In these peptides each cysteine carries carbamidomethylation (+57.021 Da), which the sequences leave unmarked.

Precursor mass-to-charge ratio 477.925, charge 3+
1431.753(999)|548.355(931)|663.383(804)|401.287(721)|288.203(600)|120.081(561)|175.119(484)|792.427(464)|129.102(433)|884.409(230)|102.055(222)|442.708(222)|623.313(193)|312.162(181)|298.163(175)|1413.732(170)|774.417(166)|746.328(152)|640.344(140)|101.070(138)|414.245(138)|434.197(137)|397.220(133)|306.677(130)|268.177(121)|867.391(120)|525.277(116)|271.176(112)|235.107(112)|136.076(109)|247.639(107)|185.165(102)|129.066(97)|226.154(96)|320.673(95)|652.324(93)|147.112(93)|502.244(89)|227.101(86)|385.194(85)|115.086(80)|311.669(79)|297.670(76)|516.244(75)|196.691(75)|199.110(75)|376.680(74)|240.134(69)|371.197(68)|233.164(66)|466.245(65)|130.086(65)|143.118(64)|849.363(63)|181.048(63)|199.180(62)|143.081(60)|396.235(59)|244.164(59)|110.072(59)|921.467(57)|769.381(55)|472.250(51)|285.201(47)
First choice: KREPEEDFIIR - 0.99
PTMs: none | Share of listed intensity explained: 74% | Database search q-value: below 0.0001 | Taxon: Sordaria macrospora | Measured neutral mass: 1430.753 Da | Residues whose order the peaks leave open: K1-R2
Explained peaks: precursor = 1431.753; y4 = 548.355; y5 = 663.383; y3 = 401.287; y2 = 288.203; immonium F = 120.081; y1 = 175.119; y6 = 792.427; b7 = 884.409; immonium E = 102.055; b7(2+) = 442.708; b5-NH3 = 623.313; b5-NH3(2+) = 312.162; y6-H2O = 774.417; b5 = 640.344; b3 = 414.245; b7-NH3(2+) = 434.197; b3-NH3 = 397.220; b2-NH3 = 268.177; b7-NH3 = 867.391; y2-NH3 = 271.176; b4-NH3(2+) = 247.639; b5(2+) = 320.673; EP internal = 227.101; b6(2+) = 385.194; b5-H2O(2+) = 311.669; b8(2+) = 516.244; b3-NH3(2+) = 199.110; b6-NH3(2+) = 376.680; b3-H2O = 396.235; y7 = 921.467; b6 = 769.381; precursor-NH3(3+) = 472.250; b2 = 285.201

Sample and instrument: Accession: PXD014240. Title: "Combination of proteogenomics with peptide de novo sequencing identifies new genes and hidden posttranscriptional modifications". Species: Sordaria macrospora. Experimental condition: strain: R19027 (wild type); genotype: wild type; genome: PRJNA391581; material: mycelium; time: 7 days; medium: BMM liquid medium; method: trypsin digestion, pH 8. Digestion protease: trypsin.